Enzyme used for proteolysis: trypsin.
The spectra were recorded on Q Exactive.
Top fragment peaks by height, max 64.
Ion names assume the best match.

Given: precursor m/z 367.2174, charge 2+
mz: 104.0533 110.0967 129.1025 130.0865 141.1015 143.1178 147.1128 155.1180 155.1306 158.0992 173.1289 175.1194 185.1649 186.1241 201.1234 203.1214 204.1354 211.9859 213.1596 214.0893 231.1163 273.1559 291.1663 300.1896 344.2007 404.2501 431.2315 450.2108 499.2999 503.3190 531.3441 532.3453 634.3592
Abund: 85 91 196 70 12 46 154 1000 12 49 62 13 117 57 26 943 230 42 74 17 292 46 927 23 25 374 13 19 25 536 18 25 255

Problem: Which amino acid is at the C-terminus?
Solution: Lysine, i.e. K.

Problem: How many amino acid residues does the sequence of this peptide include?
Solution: 7 amino acid residues.

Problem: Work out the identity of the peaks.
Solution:
y1 +K 147.1128
y2 +G 204.1354
y3 +S 291.1663
y4 +I 404.2501
y5 +V 503.3190
y6 +M 634.3592
b2 +VM 231.1163
y1-H2O 129.1025
y1-NH3 130.0865
y2-H2O 186.1241
y3-H2O 273.1559
a2 203.1214
internal IS-CO 173.1289
internal VI-CO 185.1649
internal IS 201.1234
internal VI 213.1596
internal VIS 300.1896
internal MVI 344.2007
internal MVIS 431.2315
immonium M 104.0533

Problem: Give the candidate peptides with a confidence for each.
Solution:
1. VMVISGK 0.99